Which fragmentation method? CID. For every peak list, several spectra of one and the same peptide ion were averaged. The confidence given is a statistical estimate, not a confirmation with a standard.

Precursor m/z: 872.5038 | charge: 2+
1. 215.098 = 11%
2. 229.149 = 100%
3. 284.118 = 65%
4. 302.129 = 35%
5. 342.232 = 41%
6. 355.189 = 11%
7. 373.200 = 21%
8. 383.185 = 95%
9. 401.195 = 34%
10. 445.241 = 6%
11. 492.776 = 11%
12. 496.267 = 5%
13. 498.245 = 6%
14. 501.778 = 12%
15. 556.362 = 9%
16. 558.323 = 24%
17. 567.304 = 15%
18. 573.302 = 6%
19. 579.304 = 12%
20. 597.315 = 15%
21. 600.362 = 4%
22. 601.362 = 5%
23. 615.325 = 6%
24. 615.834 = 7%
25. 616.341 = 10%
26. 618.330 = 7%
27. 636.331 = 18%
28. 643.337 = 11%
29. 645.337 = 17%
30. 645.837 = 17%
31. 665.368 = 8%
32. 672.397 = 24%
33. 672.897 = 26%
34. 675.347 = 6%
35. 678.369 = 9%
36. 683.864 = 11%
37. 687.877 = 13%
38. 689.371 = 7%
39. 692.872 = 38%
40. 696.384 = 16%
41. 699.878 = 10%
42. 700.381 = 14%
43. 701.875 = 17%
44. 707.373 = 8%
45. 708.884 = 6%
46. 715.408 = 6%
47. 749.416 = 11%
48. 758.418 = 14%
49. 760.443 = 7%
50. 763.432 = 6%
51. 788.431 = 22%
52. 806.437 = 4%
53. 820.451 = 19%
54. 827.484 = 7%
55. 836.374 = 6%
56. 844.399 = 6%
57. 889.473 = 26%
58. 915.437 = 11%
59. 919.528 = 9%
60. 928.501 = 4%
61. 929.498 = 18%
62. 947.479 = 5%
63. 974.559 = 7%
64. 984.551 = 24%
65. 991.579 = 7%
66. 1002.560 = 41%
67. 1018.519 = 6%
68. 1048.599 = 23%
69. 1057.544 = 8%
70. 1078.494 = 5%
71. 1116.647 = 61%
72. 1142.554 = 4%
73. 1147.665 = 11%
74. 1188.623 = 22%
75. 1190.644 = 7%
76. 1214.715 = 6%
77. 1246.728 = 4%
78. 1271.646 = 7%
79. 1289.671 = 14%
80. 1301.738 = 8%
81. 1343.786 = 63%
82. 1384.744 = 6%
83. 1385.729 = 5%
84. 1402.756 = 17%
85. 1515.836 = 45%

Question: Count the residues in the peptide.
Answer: 18 residues.

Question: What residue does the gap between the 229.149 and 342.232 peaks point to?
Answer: The spacing comes out at 113.083. That corresponds to leucine or isoleucine (L/I), residue mass 113.084.

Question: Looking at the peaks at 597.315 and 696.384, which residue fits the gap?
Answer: The distance between the peaks is 99.069, which fits the residue mass of valine (V), 99.068.

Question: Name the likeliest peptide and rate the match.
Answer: DVSVPVVGGHAGITILPL (0.99)

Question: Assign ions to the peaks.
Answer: b2 215.098; y2 229.149; b3-H2O 284.118; b3 302.129; y3 342.232; a4 373.200; b4-H2O 383.185; b4 401.195; b5 498.245; y5 556.362; b6-H2O 579.304; b6 597.315; b14-H2O++ 636.331; b14++ 645.337; b14++ isotope 645.837; y14++ 672.397; y14++ isotope 672.897; b7-H2O 678.369; b15-H2O++ 692.872; b7 696.384; b15++ 701.875; b16-H2O++ 749.416; b16++ 758.418; b10 947.479; y10 991.579; b11 1018.519; y11 1048.599; b12-H2O 1057.544; y12 1147.665; b13 1188.623; y13 1246.728; b14-H2O 1271.646; b14 1289.671; y14 1343.786; b15-H2O 1384.744; b15-H2O isotope 1385.729; b15 1402.756; b16 1515.836

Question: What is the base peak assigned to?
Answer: You are looking at y2 at m/z 229.149, which corresponds to the last 2 residues (PL), charge 1+.